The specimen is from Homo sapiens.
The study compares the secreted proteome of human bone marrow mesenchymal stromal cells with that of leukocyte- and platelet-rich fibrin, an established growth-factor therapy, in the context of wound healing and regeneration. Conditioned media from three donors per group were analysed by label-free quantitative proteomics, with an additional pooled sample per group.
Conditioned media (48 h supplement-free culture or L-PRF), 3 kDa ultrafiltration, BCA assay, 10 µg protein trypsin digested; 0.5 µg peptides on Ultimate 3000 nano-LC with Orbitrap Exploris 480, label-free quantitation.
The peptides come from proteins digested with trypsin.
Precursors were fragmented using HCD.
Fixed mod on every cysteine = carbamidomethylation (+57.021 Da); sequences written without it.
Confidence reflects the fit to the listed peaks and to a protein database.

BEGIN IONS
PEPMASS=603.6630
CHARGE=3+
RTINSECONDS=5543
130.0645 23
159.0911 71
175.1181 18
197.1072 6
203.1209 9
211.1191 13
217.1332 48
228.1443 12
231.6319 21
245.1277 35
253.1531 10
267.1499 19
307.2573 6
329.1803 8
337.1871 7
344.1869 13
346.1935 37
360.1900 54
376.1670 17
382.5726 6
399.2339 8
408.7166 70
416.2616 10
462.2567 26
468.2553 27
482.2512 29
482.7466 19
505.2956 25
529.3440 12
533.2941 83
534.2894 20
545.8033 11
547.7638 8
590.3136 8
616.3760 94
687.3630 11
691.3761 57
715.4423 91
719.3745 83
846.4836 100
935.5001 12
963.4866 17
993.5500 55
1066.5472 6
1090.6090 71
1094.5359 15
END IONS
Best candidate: ARPHAWPFMVSLQLR - 99%
Modifications: none | Explained intensity: 85% | Backbone bonds with an ion: 11 of 14 | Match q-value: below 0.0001 | From protein: Neutrophil elastase (ELANE, P08246) | Residues: 36-50 | Species: Homo sapiens | Residues the ladder does not order: A1-R2, P3-H4, Q13-L14
Annotated peaks:
159.0911: imm(W)
175.1181: y1
211.1191: b2-NH3
217.1332: int(PF-CO)
228.1443: b2
231.6319: b4++
245.1277: int(PF)
267.1499: b5++
329.1803: int(SLQ)
360.1900: b6++
376.1670: int(PFM)
399.2339: y3-NH3
408.7166: b7++
416.2616: y3
462.2567: b4
482.2512: b8++
505.2956: a5
529.3440: y4
533.2941: b5
545.8033: y9++
547.7638: b9++
616.3760: y5
691.3761: a6
715.4423: y6
719.3745: b6
846.4836: y7
935.5001: a8
963.4866: b8
993.5500: y8
1090.6090: y9
1094.5359: b9